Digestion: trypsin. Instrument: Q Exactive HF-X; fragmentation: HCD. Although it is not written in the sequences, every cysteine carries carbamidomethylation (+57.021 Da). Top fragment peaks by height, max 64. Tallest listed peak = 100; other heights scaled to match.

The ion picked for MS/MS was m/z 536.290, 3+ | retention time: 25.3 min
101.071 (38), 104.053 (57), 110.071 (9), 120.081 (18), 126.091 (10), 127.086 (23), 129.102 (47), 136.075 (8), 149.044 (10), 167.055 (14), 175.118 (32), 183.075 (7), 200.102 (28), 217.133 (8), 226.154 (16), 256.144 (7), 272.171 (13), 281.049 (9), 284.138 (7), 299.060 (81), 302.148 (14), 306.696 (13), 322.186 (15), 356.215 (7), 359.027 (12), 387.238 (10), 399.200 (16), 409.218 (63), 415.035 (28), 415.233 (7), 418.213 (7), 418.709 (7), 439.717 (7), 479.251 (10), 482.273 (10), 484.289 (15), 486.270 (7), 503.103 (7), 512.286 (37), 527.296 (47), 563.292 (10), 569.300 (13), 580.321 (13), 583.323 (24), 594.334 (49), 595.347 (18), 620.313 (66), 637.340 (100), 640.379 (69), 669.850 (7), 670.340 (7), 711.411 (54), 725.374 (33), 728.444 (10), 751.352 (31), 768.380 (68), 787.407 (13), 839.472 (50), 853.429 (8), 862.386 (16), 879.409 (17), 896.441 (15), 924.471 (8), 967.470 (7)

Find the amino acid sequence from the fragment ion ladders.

Taking the precursor at m/z 536.290 with its charge of 3+, we get a neutral mass of 1605.848 Da.

The y ions, taken from the C-terminus, build up from water plus a proton (19.018):
y1 175.118: +156.100 = R
y2 322.186: +147.068 = F
y3 409.218: +87.032 = S
y4 580.321: +171.103 = K(+43.01)
y5 637.340: +57.019 = G
y6 768.380: +131.040 = M
y7 896.441: +128.061 = Q
y8 967.470: +71.029 = A
Whole peptide (MH+) minus the last y ion: 639.39 = a gap, not read here

b ions in order from the N-terminus, measured from a proton (1.007):
b2 226.154: +225.147 = perhaps K + P (order unknown)
b(n) 527.296: +301.142 = a gap, not read here
b(n) 640.379: +113.083 = L/I
b(n) 711.411: +71.032 = A
b(n) 839.472: +128.061 = Q

So far the sequence reads (225.147 Da)(301.142 Da)LAQMGK(carb)SFR, with masses in place of the unread parts. Any L could be I.

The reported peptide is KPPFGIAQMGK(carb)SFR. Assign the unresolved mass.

225.147 Da is KP, whose residues add up to 225.148.
301.142 Da is PFG, whose residues add up to 301.143.
Whole peptide: calculated 1605.845 Da, measured 1605.848.

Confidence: 0.90
What each peak is:
101.071: imm. Q
104.053: imm. M
120.081: imm. F
175.118: y1
200.102: AQ internal
226.154: b2
302.148: PFG internal
322.186: y2
356.215: b7^2
399.200: PPFG internal
409.218: y3
415.233: PFGI internal
439.717: y7-H2O^2
486.270: PFGIA internal
512.286: PPFGI internal
527.296: b5
563.292: y4-NH3
569.300: y10^2
580.321: y4
583.323: PPFGIA internal
620.313: y5-NH3
637.340: y5
640.379: b6
711.411: b7
751.352: y6-NH3
768.380: y6
839.472: b8
879.409: y7-NH3
896.441: y7
967.470: y8